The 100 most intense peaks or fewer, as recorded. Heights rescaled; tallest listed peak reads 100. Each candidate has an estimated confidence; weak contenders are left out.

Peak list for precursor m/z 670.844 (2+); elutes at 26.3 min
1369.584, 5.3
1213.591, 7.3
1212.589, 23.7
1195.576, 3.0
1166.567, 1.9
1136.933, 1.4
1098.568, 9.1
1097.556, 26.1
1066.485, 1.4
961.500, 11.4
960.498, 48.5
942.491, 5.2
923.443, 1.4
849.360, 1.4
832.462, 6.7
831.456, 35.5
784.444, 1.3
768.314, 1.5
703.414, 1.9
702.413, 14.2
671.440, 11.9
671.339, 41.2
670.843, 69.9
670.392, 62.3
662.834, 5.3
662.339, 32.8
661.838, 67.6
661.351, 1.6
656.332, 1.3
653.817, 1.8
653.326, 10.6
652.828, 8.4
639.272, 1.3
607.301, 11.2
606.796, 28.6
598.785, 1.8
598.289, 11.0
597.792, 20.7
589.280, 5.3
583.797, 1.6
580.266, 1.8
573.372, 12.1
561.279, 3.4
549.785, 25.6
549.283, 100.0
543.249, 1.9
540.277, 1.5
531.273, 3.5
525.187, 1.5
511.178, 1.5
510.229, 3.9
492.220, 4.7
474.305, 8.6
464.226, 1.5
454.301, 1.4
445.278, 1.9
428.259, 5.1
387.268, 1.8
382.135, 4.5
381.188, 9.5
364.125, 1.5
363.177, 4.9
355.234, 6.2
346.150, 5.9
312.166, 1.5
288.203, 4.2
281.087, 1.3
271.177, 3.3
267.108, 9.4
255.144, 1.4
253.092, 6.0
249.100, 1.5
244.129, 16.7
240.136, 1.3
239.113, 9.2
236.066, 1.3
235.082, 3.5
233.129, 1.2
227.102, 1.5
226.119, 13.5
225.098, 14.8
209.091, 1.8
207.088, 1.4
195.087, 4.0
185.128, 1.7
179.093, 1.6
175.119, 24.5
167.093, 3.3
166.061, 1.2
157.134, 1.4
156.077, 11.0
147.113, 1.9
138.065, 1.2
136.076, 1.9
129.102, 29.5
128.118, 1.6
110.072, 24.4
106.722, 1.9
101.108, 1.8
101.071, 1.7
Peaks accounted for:
101.108: a1
110.072: Imm-H
175.119: y1
225.098: int N[Deamidated]H-CO
226.119: b2-H2O
227.102: b2-NH3
239.113: int HE-CO
244.129: b2
249.100: int HE-H2O
253.092: int N[Deamidated]H
267.108: int HE
271.177: y2-NH3
288.203: y2
363.177: b3-H2O
364.125: int N[Deamidated]HE-H2O
381.188: b3
382.135: int N[Deamidated]HE
387.268: y3
474.305: y4
492.220: b4-H2O
510.229: b4
511.178: int N[Deamidated]HEE
540.277: y9-H2O^2
549.283: y9^2
549.785: y9^2 M+1
573.372: y5
597.792: y10-H2O^2
598.289: y10-H2O^2 M+1
606.796: y10^2
607.301: y10^2 M+1
639.272: b5
661.838: precursor-H2O^2
662.339: precursor-H2O^2 M+1
662.834: precursor-H2O^2 M+2
670.843: precursor^2
671.339: precursor^2 M+1
702.413: y6
703.414: y6 M+1
768.314: b6
831.456: y7
832.462: y7 M+1
942.491: y8-H2O
960.498: y8
961.500: y8 M+1
1097.556: y9
1098.568: y9 M+1
1166.567: b10
1212.589: y10
1213.591: y10 M+1
Sequences that fit:
1. KN[Deamidated]HEEEVSVLR (99%)
Chemical formula: C56H93N17O21 | Calculated monoisotopic mass: 1339.6732 Da | Matched intensity: 77% | Bonds covered: 10 of 10 | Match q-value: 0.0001 | Protein's organism: Homo sapiens | Measured neutral mass: 1339.673 Da

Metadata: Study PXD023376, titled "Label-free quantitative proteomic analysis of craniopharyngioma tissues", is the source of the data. This one is from Homo sapiens. Proteins were digested with trypsin. How were the spectra acquired? On Q Exactive Plus, using HCD.